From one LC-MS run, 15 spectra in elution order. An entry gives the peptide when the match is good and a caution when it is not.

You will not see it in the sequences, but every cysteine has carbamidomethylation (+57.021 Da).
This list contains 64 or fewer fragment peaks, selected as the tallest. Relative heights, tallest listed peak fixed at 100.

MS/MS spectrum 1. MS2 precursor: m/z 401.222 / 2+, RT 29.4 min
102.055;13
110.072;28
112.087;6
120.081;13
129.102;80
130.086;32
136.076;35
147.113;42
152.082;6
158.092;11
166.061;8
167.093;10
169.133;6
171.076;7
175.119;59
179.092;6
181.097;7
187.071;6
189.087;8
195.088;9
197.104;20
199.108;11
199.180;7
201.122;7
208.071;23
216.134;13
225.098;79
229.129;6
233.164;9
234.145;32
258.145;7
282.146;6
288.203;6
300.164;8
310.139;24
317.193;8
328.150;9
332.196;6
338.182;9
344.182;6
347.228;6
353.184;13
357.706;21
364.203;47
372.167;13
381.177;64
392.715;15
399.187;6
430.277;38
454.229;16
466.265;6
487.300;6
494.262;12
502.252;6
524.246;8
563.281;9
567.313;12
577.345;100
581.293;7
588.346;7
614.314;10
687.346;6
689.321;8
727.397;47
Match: SHFIAAR
Estimated confidence: 0.95
Other candidates: none in contention
Matched peaks:
y1	175.119
y3	317.193
y4	430.277
y5	577.345
y6 2+	357.706
b2	225.098
b3	372.167
y1-NH3	158.092
y2-NH3	229.129
y3-NH3	300.164
a2	197.104
int. FIA	332.196
H immonium	110.072
R-NH3 immonium	112.087
F immonium	120.081

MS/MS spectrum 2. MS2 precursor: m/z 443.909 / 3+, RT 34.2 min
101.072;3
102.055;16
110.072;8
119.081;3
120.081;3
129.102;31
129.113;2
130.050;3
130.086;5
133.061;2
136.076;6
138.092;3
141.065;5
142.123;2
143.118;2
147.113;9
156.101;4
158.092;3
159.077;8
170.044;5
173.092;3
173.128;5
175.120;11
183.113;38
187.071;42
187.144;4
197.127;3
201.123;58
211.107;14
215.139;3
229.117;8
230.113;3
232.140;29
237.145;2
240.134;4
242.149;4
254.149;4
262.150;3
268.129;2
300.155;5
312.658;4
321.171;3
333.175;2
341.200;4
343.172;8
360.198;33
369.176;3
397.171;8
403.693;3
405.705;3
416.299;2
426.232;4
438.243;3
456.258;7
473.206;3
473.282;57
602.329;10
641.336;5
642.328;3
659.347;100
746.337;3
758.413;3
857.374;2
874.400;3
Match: LTLKQENQEAR
Estimated confidence: 0.90
Other candidates: none in contention
Matched peaks:
y1	175.120
y6	746.337
y7	874.400
b2	215.139
y1-NH3	158.092
y7-NH3	857.374
b2-H2O	197.127
a2	187.144
Q immonium	101.072
E immonium	102.055
R immonium	129.113

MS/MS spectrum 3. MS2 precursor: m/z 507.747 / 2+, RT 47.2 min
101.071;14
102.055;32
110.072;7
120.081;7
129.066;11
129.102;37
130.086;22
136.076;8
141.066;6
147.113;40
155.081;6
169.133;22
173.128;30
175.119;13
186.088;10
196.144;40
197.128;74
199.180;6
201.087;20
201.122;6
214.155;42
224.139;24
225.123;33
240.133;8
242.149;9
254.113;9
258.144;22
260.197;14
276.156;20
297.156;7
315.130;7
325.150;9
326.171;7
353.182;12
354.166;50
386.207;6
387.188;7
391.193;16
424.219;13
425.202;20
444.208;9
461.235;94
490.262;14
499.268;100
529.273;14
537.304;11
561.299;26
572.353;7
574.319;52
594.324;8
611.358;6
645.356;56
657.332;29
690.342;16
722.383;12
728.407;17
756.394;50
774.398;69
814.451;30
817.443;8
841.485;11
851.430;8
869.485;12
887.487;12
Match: (pyro)-QAAAEAVSER
Estimated confidence: 0.90
Other candidates: none in contention
Matched peaks:
y1	175.119
y3	391.193
y4	490.262
y5	561.299
y6	690.342
b3	254.113
b4	325.150
a2	155.081
a4	297.156
Q immonium	101.071
E immonium	102.055
Probable second peptide in the scan: QLEALGQEK [z=2] - y1 147.113, b2 242.149, y2 276.156, y4 461.235, y5 574.319, y6 645.356, y7 774.398, y8 887.487

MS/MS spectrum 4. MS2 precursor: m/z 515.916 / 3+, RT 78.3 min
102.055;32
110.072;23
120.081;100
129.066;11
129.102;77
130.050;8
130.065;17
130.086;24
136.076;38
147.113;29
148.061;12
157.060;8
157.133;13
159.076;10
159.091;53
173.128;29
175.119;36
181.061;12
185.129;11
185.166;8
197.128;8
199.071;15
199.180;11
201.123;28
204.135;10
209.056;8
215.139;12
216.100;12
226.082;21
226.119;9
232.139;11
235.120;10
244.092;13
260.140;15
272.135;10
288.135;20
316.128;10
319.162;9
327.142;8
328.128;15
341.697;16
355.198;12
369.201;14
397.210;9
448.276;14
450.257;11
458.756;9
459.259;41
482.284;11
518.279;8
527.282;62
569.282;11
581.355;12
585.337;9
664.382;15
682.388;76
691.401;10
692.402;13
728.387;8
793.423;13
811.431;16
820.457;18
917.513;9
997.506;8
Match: ENFGTWEPHTSIK
Estimated confidence: 0.99
Other candidates: none in contention
Matched peaks:
y1	147.113
y4	448.276
y5	585.337
y6	682.388
y6 2+	341.697
y7	811.431
y8	997.506
b2	244.092
y1-H2O	129.102
y1-NH3	130.086
y6-H2O	664.382
y7-H2O	793.423
y7-H2O 2+	397.210
y10-H2O 2+	569.282
b2-H2O	226.082
a1	102.055
a2	216.100
int. GT	159.076
int. SI-CO	173.128
int. SI	201.123
int. PH	235.120
int. TW-CO	260.140
int. TW	288.135
int. WE	316.128
H immonium	110.072
F immonium	120.081
W immonium	159.091

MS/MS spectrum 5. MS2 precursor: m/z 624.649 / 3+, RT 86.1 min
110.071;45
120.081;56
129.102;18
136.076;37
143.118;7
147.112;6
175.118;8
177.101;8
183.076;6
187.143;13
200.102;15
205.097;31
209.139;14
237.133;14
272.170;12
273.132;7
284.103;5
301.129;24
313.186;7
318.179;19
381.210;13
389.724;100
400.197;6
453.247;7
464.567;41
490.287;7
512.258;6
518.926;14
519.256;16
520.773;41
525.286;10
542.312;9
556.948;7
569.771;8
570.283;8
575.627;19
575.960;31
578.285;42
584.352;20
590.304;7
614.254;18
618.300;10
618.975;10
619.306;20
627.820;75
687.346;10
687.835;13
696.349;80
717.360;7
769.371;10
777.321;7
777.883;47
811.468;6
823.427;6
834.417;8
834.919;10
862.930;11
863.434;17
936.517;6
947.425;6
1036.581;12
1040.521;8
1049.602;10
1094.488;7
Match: FGLYHVDFDHVNRPR
Estimated confidence: 0.99
Other candidates: none in contention
Matched peaks:
y1	175.118
y2	272.170
y4	542.312
y6 2+	389.724
y8	1040.521
y8 2+	520.773
y9 2+	578.285
y10 2+	627.820
y11 2+	696.349
y12 2+	777.883
y13 2+	834.417
y14 2+	862.930
y14 3+	575.627
b2	205.097
b3	318.179
b5	618.300
b6	717.360
b9	1094.488
y4-NH3	525.286
y6-NH3 2+	381.210
y8-NH3 2+	512.258
y9-NH3 2+	569.771
y10-NH3 2+	619.306
y11-H2O 2+	687.346
y11-NH3 2+	687.835
y12-NH3 2+	769.371
a2	177.101
a5	590.304
prec-NH3 3+	618.975
int. HV-CO	209.139
int. HV	237.133
int. YH-CO	273.132
int. YH	301.129
int. YHV	400.197
H immonium	110.071
F immonium	120.081
Y immonium	136.076
y14 3+ isotope	575.960
y13 2+ isotope	834.919
y14 2+ isotope	863.434

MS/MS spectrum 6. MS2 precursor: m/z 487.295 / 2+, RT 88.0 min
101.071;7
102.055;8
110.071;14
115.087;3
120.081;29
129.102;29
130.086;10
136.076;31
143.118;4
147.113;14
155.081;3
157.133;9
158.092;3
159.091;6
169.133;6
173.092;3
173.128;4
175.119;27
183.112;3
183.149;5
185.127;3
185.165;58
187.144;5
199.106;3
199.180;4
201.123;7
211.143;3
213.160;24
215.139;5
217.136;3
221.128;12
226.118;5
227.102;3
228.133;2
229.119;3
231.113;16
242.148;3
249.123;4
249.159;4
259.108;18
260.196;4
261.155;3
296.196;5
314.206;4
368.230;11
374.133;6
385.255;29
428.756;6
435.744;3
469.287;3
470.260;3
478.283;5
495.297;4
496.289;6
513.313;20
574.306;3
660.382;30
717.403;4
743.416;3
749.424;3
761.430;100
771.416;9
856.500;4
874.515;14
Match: VLTFQPLR
Estimated confidence: 0.99
Other candidates: none in contention
Matched peaks:
y1	175.119
y3	385.255
y4	513.313
y5	660.382
y6	761.430
y7	874.515
b2	213.160
b3	314.206
y1-NH3	158.092
y3-NH3	368.230
y4-NH3	496.289
y6-H2O	743.416
y7-H2O	856.500
y7-H2O 2+	428.756
b3-H2O	296.196
a2	185.165
int. PL-CO	183.149
int. LT-CO	187.144
int. PL	211.143
int. LT	215.139
int. TF-CO	221.128
int. QP	226.118
int. TF-H2O	231.113
int. TF	249.123
Q immonium	101.071
F immonium	120.081

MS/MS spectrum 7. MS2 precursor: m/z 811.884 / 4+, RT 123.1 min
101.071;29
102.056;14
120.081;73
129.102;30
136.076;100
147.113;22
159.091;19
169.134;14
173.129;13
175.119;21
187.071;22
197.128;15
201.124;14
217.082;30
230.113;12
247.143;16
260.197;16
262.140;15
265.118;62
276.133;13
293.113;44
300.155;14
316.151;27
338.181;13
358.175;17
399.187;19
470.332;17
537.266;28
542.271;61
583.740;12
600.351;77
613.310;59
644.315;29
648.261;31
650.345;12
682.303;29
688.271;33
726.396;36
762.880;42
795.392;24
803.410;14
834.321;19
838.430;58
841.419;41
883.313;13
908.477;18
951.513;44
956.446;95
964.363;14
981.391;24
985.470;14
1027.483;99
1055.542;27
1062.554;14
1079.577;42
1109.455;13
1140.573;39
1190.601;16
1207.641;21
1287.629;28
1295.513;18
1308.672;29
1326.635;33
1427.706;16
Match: YEADEWDHEPLQVFVVPHSHNDPGWLK
Estimated confidence: 0.60
Other candidates: none in contention
Matched peaks:
y1	147.113
y2	260.197
y5	600.351
y11	1287.629
y11 2+	644.315
b2	293.113
y1-H2O	129.102
a2	265.118
Q immonium	101.071
E immonium	102.056
F immonium	120.081
Y immonium	136.076
W immonium	159.091

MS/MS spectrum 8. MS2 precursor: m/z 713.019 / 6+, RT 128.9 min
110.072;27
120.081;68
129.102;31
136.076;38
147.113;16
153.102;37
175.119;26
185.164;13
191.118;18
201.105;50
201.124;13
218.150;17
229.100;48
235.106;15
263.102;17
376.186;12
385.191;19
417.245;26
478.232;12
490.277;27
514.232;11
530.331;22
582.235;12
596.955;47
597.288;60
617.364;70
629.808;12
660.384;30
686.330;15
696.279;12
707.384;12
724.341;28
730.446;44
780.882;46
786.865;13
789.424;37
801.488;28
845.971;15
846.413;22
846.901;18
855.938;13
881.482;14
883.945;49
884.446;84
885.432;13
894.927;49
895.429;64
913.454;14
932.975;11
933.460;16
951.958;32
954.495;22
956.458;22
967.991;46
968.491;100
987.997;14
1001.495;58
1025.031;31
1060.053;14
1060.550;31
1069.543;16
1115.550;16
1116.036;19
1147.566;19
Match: AFITHGGTNGIYEAIYHGVPMVGVPMLGDQPHNIAHMEAK
Estimated confidence: 0.90
Other candidates: none in contention
Matched peaks:
y1	147.113
y2	218.150
y4	478.232
y6	686.330
y8	913.454
y10	1147.566
y13 2+	724.341
y14 2+	780.882
y16 2+	894.927
y16 3+	596.955
b10	956.458
b11	1069.543
b18 2+	951.958
b19 2+	1001.495
b21 2+	1115.550
y1-H2O	129.102
y2-NH3	201.124
y11-NH3 2+	629.808
b2-H2O	201.105
a2	191.118
int. PM	229.100
int. GVPM	385.191
int. PMLGD	514.232
H immonium	110.072
F immonium	120.081
Y immonium	136.076
y16 3+ isotope	597.288
y16 2+ isotope	895.429
Probable second peptide in the scan: LVTFLQHQQREEEAGPALALSLIER [z=4] - y1 175.119, y3 417.245, y4 530.331, y5 617.364, y6 730.446, y7 801.488

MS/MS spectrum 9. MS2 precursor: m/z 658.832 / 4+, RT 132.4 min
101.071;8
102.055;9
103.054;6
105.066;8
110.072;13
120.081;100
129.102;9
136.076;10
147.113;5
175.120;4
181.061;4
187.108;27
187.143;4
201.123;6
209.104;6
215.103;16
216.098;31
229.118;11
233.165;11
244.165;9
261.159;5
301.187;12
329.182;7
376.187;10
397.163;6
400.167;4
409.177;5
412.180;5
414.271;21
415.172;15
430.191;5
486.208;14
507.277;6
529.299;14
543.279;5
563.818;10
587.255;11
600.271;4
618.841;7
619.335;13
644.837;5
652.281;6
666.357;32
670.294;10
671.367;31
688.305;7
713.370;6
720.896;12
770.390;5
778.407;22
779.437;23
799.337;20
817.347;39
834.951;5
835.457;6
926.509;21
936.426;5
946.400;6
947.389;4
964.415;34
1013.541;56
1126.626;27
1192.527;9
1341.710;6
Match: NYHATTEFLDVSQLSFIHDLGPK
Estimated confidence: 0.99
Other candidates: none in contention
Matched peaks:
y1	147.113
y2	244.165
y3	301.187
y4	414.271
y5	529.299
y6	666.357
y7	779.437
y8	926.509
y9	1013.541
y9 2+	507.277
y10	1126.626
y10 2+	563.818
y12	1341.710
y12 2+	671.367
y13 2+	720.896
y14 2+	778.407
y15 2+	834.951
b3	415.172
b4	486.208
b5	587.255
b6	688.305
b7	817.347
b7 2+	409.177
b8	964.415
b10	1192.527
y1-H2O	129.102
y11-H2O 2+	618.841
y11-NH3 2+	619.335
b3-H2O	397.163
b6-H2O	670.294
b7-H2O	799.337
b7-H2O 2+	400.167
b8-H2O	946.400
b8-NH3	947.389
a8	936.426
int. VS	187.108
int. LS	201.123
int. HA	209.104
int. DV	215.103
int. SQ	216.098
int. LD	229.118
int. FL-CO	233.165
int. FL	261.159
int. SQL	329.182
int. FLD	376.187
int. DVSQ	430.191
Q immonium	101.071
E immonium	102.055
H immonium	110.072
F immonium	120.081
Y immonium	136.076
y15 2+ isotope	835.457

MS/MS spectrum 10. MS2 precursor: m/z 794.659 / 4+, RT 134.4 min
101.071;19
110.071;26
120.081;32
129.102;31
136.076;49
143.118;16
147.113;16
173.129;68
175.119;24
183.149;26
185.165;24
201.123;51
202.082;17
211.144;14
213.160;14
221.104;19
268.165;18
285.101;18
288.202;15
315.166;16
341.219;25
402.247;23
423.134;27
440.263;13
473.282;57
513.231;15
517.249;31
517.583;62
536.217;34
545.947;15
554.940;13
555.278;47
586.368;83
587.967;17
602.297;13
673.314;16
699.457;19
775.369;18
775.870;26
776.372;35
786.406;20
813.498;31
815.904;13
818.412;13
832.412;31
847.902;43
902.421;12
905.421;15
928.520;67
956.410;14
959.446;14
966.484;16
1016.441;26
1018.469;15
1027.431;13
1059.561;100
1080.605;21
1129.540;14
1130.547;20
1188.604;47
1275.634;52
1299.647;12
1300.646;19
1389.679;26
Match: VIQLGTLVDNLTVDPATGDILAGCHPNPM(ox)K
Estimated confidence: 0.90
Other candidates: none in contention
Matched peaks:
y1	147.113
y5	602.297
y8	956.410
y16 2+	847.902
y17 2+	905.421
b2	213.160
b3	341.219
y1-H2O	129.102
y16-CH4SO 2+	815.904
a2	185.165
Q immonium	101.071
H immonium	110.071

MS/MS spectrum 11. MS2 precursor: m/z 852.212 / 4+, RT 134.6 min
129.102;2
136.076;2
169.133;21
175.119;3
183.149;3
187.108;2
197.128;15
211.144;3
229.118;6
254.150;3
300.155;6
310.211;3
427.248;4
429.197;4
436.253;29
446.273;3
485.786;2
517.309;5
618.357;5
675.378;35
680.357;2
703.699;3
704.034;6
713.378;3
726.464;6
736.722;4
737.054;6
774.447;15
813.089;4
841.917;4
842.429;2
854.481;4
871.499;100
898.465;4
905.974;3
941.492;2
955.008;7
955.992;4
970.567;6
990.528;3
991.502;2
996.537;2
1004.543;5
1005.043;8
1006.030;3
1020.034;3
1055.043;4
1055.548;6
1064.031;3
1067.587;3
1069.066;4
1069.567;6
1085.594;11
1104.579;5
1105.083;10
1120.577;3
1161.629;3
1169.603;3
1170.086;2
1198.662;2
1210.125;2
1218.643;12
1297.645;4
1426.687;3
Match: VPLFIRPEDDDEKQLLVEAIDVPVGTATLGR
Estimated confidence: 0.99
Other candidates: none in contention
Matched peaks:
y1	175.119
y4	446.273
y5	517.309
y6	618.357
y7	675.378
y8	774.447
y9	871.499
y9 2+	436.253
y10	970.567
y10 2+	485.786
y11	1085.594
b2	197.128
b3	310.211
b6	726.464
b9	1067.587
b11	1297.645
b12	1426.687
b14 2+	841.917
b15 2+	898.465
b16 2+	955.008
b17 2+	1004.543
b18 2+	1069.066
b19 2+	1104.579
b19 3+	736.722
b21 2+	1218.643
y9-NH3	854.481
y9-H2O 2+	427.248
b21-NH3 2+	1210.125
a2	169.133
int. PL-CO	183.149
int. PL	211.144
int. VE	229.118
int. PVG	254.150
int. VEA	300.155
int. EAID	429.197
b19 3+ isotope	737.054
b17 2+ isotope	1005.043
b18 2+ isotope	1069.567
b19 2+ isotope	1105.083

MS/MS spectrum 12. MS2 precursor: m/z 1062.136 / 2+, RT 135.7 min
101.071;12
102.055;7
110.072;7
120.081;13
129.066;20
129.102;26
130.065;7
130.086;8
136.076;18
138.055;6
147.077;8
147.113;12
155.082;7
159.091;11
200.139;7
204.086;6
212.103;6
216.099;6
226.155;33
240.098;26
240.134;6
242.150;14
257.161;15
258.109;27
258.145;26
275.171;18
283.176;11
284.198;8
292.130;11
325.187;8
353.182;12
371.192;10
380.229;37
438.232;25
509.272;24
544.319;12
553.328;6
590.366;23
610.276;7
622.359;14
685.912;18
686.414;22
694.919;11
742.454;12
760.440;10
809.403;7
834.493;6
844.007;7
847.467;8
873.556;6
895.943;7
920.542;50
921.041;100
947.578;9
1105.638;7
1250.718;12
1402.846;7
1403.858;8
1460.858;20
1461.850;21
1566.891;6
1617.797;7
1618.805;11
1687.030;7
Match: LGIPGPKPLPFLGTILAYQK
Estimated confidence: 0.90
Other candidates: none in contention
Matched peaks:
y1	147.113
y2	275.171
y3	438.232
y4	509.272
y5	622.359
y11	1250.718
y13	1460.858
y17 2+	920.542
b3	284.198
b9	873.556
b14 2+	694.919
y1-H2O	129.102
y1-NH3	130.086
y2-H2O	257.161
y2-NH3	258.145
y15-H2O 2+	834.493
b8-H2O	742.454
b14-H2O 2+	685.912
b14-NH3 2+	686.414
int. GPK	283.176
int. GIPG	325.187
int. PGPK	380.229
int. PGPKPL	590.366
Q immonium	101.071
F immonium	120.081
Y immonium	136.076
y17 2+ isotope	921.041
y13 isotope	1461.850
Probable second peptide in the scan: EQLQEFVQSHFQPVGQELQSWTPEDWKDSPQFLQK [z=4] - b2 258.109, b3 371.192, y6 760.440, y7 847.467, y13 1617.797

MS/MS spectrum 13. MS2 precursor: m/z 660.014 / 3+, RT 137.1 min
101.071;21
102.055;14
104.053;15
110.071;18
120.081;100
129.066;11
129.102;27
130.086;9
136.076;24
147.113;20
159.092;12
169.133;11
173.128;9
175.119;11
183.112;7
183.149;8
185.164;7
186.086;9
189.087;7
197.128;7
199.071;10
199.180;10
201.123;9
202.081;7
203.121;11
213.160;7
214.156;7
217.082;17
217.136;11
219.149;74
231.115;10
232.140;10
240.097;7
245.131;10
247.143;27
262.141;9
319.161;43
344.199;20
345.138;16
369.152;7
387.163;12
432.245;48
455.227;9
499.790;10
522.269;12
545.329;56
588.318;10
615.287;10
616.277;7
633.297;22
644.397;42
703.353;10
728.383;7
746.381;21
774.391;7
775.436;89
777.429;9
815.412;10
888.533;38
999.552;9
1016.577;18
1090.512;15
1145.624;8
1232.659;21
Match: FVGGSGQISEQIMVLLGDK
Estimated confidence: 0.99
Other candidates: none in contention
Matched peaks:
y1	147.113
y2	262.141
y3	319.161
y4	432.245
y5	545.329
y6	644.397
y7	775.436
y8	888.533
y9	1016.577
y10	1145.624
y11	1232.659
b2	247.143
b7	633.297
b8	746.381
b11	1090.512
y1-H2O	129.102
y1-NH3	130.086
y9-NH3	999.552
y9-H2O 2+	499.790
b7-H2O	615.287
b7-NH3	616.277
b9-H2O	815.412
a2	219.149
int. IS-CO	173.128
int. IS-H2O	183.112
int. VL-CO	185.164
int. GQ	186.086
int. SE-CO	189.087
int. SE-H2O	199.071
int. IS	201.123
int. GGS	202.081
int. MV-CO	203.121
int. VL	213.160
int. SE	217.082
int. IM-CO	217.136
int. MV	231.115
int. IM	245.131
int. IMV	344.199
int. SEQ	345.138
Q immonium	101.071
E immonium	102.055
M immonium	104.053
F immonium	120.081

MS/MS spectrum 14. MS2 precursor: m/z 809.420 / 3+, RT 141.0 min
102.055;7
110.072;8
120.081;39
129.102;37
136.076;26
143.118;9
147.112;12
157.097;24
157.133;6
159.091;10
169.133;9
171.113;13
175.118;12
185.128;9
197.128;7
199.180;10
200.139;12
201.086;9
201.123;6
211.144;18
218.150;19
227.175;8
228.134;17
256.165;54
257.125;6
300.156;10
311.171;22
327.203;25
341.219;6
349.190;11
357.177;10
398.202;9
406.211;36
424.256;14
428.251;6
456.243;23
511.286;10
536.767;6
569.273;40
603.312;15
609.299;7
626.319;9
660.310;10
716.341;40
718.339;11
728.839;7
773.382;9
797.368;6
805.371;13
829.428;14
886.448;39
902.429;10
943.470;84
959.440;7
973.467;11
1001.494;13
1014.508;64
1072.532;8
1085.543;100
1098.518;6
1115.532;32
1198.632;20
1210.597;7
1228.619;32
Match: GVVAEFDSPVNLIAAGGIFYGMAK
Estimated confidence: 0.99
Other candidates: none in contention
Matched peaks:
y1	147.112
y2	218.150
y3	349.190
y4	406.211
y5	569.273
y6	716.341
y7	829.428
y8	886.448
y9	943.470
y10	1014.508
y11	1085.543
y12	1198.632
b2	157.097
b3	256.165
b4	327.203
b5	456.243
b6	603.312
b7	718.339
b8	805.371
b9	902.429
b10	1001.494
b11	1115.532
b12	1228.619
y2-H2O	200.139
y2-NH3	201.123
b11-NH3	1098.518
b12-H2O	1210.597
a2	129.102
a5	428.251
int. VA-CO	143.118
int. IA-CO	157.133
int. PV-CO	169.133
int. VA	171.113
int. IA	185.128
int. PV	197.128
int. LI-CO	199.180
int. AE	201.086
int. LI	227.175
int. NL	228.134
int. AAGG	257.125
int. VAE	300.156
int. PVN	311.171
int. NLI	341.219
int. SPVN	398.202
int. PVNL	424.256
E immonium	102.055
F immonium	120.081
Y immonium	136.076

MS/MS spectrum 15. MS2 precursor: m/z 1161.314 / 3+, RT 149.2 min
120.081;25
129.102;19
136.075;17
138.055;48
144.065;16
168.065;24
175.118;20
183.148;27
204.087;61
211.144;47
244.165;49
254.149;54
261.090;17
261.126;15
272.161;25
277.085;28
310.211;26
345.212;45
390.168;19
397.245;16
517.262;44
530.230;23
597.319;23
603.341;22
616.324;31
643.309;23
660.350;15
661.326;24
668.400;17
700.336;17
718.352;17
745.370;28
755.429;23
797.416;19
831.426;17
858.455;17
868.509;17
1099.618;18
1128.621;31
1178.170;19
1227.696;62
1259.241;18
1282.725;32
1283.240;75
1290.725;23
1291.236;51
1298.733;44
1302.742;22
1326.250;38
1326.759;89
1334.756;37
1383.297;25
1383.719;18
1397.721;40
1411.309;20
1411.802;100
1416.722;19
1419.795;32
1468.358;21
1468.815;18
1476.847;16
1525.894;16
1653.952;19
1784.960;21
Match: GTLM(ox)ELGISPIVTSGLIMQLLAGAKIIEVGDTPK
Estimated confidence: 0.90
Other candidates: none in contention
Matched peaks:
y2	244.165
y3	345.212
y5	517.262
y6	616.324
y7	745.370
y8	858.455
y10	1099.618
y12	1227.696
y13	1298.733
y14	1411.802
y25 2+	1282.725
y26 2+	1326.250
y28 2+	1411.309
b3	272.161
b6	661.326
b7	718.352
b8	831.426
y1-H2O	129.102
b3-H2O	254.149
b5-H2O	530.230
b6-CH4SO	597.319
b6-H2O	643.309
b7-H2O	700.336
b14-H2O	1397.721
int. PI-CO	183.148
int. PI	211.144
int. LM(ox)	261.126
int. M(ox)E	277.085
int. PIV	310.211
int. LM(ox)E	390.168
int. SPIV	397.245
y26 2+ isotope	1326.759

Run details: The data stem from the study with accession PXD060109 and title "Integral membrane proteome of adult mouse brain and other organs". The sample comes from Mus musculus. Cleavage enzyme: trypsin.